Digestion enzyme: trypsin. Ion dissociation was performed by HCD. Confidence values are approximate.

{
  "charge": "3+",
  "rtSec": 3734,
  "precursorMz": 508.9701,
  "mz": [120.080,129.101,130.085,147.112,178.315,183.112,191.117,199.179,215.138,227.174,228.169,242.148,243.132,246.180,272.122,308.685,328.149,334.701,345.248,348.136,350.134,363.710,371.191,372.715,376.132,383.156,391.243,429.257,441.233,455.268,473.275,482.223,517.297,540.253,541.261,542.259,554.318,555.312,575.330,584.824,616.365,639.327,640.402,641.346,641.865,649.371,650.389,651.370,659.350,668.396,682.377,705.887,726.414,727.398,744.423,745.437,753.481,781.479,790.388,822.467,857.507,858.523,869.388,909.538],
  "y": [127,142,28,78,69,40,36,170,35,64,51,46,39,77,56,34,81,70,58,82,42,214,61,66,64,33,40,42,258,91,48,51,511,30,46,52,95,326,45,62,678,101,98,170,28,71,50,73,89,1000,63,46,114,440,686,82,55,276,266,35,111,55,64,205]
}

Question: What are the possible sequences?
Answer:
1) KVPTELIQVGDVVK	near certain

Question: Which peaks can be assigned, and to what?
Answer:
* 147.11 = y1
* 246.18 = y2
* 345.25 = y3
* 517.30 = y5
* 616.37 = y6
* 308.69 = y6 2+
* 744.42 = y7
* 372.72 = y7 2+
* 857.51 = y8
* 429.26 = y8 2+
* 649.37 = y12 2+
* 228.17 = b2
* 555.31 = b5
* 668.40 = b6
* 334.70 = b6 2+
* 781.48 = b7
* 391.24 = b7 2+
* 909.54 = b8
* 455.27 = b8 2+
* 129.10 = y1-H2O
* 130.09 = y1-NH3
* 726.41 = y7-H2O
* 727.40 = y7-NH3
* 363.71 = y7-H2O 2+
* 650.39 = b6-H2O
* 651.37 = b6-NH3
* 640.40 = a6
* 753.48 = a7
* 199.18 = int. LI-CO
* 215.14 = int. EL-CO
* 227.17 = int. LI
* 242.15 = int. IQ
* 243.13 = int. EL
* 272.12 = int. VGD
* 328.15 = int. PTE
* 371.19 = int. VGDV
* 441.23 = int. PTEL
* 554.32 = int. PTELI
* 682.38 = int. PTELIQ

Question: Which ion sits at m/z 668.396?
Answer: Assignment for m/z 668.396: b6, i.e. the first 6 residues (KVPTEL), charge 1+.